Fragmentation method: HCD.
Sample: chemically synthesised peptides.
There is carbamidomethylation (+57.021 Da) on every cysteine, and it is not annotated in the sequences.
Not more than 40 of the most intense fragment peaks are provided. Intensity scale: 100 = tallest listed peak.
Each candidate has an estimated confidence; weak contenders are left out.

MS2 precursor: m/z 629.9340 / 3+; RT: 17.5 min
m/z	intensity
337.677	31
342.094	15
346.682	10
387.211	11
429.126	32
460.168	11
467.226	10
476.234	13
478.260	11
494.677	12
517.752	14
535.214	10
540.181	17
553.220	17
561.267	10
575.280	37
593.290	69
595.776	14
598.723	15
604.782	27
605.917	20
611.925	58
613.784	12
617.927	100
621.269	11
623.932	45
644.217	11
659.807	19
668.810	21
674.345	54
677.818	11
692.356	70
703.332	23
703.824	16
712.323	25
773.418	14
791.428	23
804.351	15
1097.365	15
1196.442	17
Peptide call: EDDSSQSSTCVVDTTTR [high]
Modified residues: only the fixed ones
Elemental formula: C71H118N22O36S
Calculated monoisotopic mass: 1886.7800 Da
Observed mass: 1886.780 Da
Fragment ions:
478.260 y4
593.290 y5 +D
692.356 y6 +V
346.682 y6²⁺
791.428 y7 +V
476.234 y8²⁺ +C
613.784 y11²⁺ +SST
677.818 y12²⁺ +Q
1097.365 b10
1196.442 b11 +V
575.280 y5-H2O
674.345 y6-H2O
337.677 y6-H2O²⁺
773.418 y7-H2O
387.211 y7-H2O²⁺
467.226 y8-H2O²⁺
517.752 y9-H2O²⁺
561.267 y10-H2O²⁺
604.782 y11-H2O²⁺
668.810 y12-H2O²⁺
712.323 y13-H2O²⁺
342.094 b3-H2O
429.126 b4-H2O
644.217 b6-H2O
623.932 parent-H2O³⁺